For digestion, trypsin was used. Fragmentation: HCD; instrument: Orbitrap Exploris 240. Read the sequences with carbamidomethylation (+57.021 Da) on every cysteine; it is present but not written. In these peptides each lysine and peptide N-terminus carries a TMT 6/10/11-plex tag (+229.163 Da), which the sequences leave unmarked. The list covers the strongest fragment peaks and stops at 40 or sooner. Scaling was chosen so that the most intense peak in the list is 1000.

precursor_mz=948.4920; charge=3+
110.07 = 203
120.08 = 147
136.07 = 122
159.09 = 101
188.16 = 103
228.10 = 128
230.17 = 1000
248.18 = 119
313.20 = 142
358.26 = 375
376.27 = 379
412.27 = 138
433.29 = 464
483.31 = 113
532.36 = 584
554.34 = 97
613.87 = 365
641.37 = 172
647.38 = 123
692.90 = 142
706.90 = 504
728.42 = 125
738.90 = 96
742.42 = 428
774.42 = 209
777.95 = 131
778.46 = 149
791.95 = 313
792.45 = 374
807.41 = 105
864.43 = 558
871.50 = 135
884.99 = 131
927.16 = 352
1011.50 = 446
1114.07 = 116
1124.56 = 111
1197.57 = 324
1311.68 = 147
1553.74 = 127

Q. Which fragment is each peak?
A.
376.27: y1+ +K
433.29: y2+ +G
532.36: y3+ +V
647.38: y4+ +D
807.41: y5+ +C
864.43: y6+ +G
1011.50: y7+ +F
1197.57: y8+ +W
1553.74: y12+
738.90: b10++
774.42: b11++ +A
358.26: y1-H2O+
412.27: b2-CH4SO+
483.31: b3-CH4SO+
554.34: b4-CH4SO+
641.37: b5-CH4SO+
927.16: precursor-CH4SO+++
120.08: imm F
159.09: imm W
230.17: whole tag

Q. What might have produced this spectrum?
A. M[+15.9949]VAASIKDGEAVWFGCDVGK
Posterior probability: 0.99

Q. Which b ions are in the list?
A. b10 and b11.